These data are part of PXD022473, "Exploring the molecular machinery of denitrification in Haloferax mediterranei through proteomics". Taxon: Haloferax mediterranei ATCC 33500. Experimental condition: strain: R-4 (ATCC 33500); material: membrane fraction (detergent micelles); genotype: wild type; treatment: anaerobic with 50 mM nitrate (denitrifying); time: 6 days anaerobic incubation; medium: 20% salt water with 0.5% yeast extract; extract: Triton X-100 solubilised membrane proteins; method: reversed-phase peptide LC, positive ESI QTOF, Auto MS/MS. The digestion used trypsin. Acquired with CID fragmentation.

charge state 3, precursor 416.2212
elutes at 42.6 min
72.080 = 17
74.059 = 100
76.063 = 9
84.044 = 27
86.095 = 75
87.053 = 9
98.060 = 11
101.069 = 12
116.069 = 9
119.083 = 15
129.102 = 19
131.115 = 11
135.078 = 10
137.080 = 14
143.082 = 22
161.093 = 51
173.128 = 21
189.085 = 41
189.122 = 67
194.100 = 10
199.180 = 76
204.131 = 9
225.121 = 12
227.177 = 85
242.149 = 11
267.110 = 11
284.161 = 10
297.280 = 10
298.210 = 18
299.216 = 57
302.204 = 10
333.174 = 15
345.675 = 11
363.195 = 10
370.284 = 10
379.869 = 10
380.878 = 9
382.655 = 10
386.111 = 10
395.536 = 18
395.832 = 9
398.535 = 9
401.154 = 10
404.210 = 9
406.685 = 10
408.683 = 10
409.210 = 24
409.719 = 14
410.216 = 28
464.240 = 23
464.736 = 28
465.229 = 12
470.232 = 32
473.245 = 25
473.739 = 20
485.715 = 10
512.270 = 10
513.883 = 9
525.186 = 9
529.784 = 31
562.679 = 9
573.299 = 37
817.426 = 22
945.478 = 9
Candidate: TSLQTFVHEGK
Probability: 99%
Modified residues: none; Chemical formula: C55H87N15O18; Calculated monoisotopic mass: 1245.6354 Da; Backbone bonds with an ion: 8 of 10; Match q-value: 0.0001; Measured neutral mass: 1245.642 Da; Residues whose order the peaks leave open: T5-V7
Peak assignments:
72.080 = 17 immonium V
74.059 = 100 y1(2+)
76.063 = 9 n/a
84.044 = 27 immonium E-H2O
86.095 = 75 immonium L/I
87.053 = 9 n/a
98.060 = 11 n/a
101.069 = 12 immonium Q
116.069 = 9 n/a
119.083 = 15 n/a
129.102 = 19 y1-H2O
131.115 = 11 n/a
135.078 = 10 n/a
137.080 = 14 n/a
143.082 = 22 n/a
161.093 = 51 a2
173.128 = 21 n/a
189.085 = 41 b2
189.122 = 67 n/a
194.100 = 10 n/a
199.180 = 76 n/a
204.131 = 9 y2
225.121 = 12 n/a
227.177 = 85 n/a
242.149 = 11 int. LQ
267.110 = 11 n/a
284.161 = 10 b3-H2O
297.280 = 10 n/a
298.210 = 18 n/a
299.216 = 57 n/a
302.204 = 10 n/a
333.174 = 15 y3
345.675 = 11 n/a
363.195 = 10 n/a
370.284 = 10 n/a
379.869 = 10 n/a
380.878 = 9 n/a
382.655 = 10 n/a
386.111 = 10 n/a
395.536 = 18 n/a
395.832 = 9 n/a
398.535 = 9 n/a
401.154 = 10 n/a
404.210 = 9 n/a
406.685 = 10 n/a
408.683 = 10 n/a
409.210 = 24 y7(2+)
409.719 = 14 n/a
410.216 = 28 parent-H2O(3+)
464.240 = 23 y8-H2O(2+)
464.736 = 28 y8-NH3(2+)
465.229 = 12 n/a
470.232 = 32 y4
473.245 = 25 y8(2+)
473.739 = 20 n/a
485.715 = 10 n/a
512.270 = 10 n/a
513.883 = 9 n/a
525.186 = 9 n/a
529.784 = 31 y9(2+)
562.679 = 9 n/a
573.299 = 37 y10(2+)
817.426 = 22 y7
945.478 = 9 y8